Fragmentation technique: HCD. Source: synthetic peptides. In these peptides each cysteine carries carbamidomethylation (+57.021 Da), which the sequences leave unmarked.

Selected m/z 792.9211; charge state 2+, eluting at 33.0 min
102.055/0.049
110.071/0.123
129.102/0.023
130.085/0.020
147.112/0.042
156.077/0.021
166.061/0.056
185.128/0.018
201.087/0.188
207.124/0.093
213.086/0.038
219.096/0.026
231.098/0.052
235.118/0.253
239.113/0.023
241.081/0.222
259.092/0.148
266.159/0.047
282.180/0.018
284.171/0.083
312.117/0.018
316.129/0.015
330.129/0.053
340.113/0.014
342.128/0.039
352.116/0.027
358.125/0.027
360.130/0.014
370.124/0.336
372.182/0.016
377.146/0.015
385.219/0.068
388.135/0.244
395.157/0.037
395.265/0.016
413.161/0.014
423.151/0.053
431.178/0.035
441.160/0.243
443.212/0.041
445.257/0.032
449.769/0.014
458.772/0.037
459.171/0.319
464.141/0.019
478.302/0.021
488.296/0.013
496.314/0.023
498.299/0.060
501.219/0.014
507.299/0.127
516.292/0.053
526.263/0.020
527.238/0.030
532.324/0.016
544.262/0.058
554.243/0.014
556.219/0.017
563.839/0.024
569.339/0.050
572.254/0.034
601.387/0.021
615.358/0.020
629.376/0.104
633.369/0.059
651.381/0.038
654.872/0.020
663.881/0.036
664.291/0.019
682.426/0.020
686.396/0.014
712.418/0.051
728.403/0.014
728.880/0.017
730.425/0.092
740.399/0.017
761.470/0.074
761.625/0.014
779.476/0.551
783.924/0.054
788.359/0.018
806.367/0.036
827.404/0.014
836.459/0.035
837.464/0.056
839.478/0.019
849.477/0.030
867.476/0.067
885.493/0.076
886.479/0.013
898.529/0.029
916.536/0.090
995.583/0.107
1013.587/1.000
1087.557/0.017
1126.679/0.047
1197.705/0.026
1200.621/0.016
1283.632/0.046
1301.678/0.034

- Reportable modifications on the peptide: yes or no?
  The answer is no.

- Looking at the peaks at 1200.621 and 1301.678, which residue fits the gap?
  The peaks are 101.057 apart, matching threonine (T) with residue mass 101.048.

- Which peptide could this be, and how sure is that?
  1. EEEAIPHPLALTHK 99%

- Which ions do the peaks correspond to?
  102.055: a1 | 110.071: imm H | 129.102: y1-18 | 130.085: y1-17 | 147.112: y1 | 185.128: internal AI | 201.087: internal EA | 207.124: internal PH-28 | 231.098: a2 | 235.118: internal PH | 239.113: internal TH | 241.081: b2-18 | 259.092: b2 | 266.159: y2-18 | 282.180: internal AIP | 284.171: y2 | 312.117: internal EEA-18 | 330.129: internal EEA | 370.124: b3-18 | 385.219: y3 | 388.135: b3 | 395.265: internal PLAL | 431.178: a4 | 441.160: b4-18 | 443.212: b8-18^2 | 445.257: internal IPHP | 449.769: y8-18^2 | 458.772: y8^2 | 459.171: b4 | 496.314: internal PLALT | 498.299: y4 | 507.299: y9^2 | 516.292: internal PHPLA | 544.262: a5 | 554.243: b5-18 | 563.839: y10^2 | 569.339: y5 | 572.254: b5 | 629.376: internal PHPLAL | 633.369: internal PLALTH | 654.872: y12-18^2 | 663.881: y12^2 | 682.426: y6 | 728.403: y13^2 | 761.470: y7-18 | 779.476: y7 | 783.924: p-18^2 | 788.359: b7-18 | 806.367: b7 | 898.529: y8-18 | 916.536: y8 | 995.583: y9-18 | 1013.587: y9 | 1087.557: b10 | 1126.679: y10 | 1197.705: y11 | 1200.621: b11 | 1301.678: b12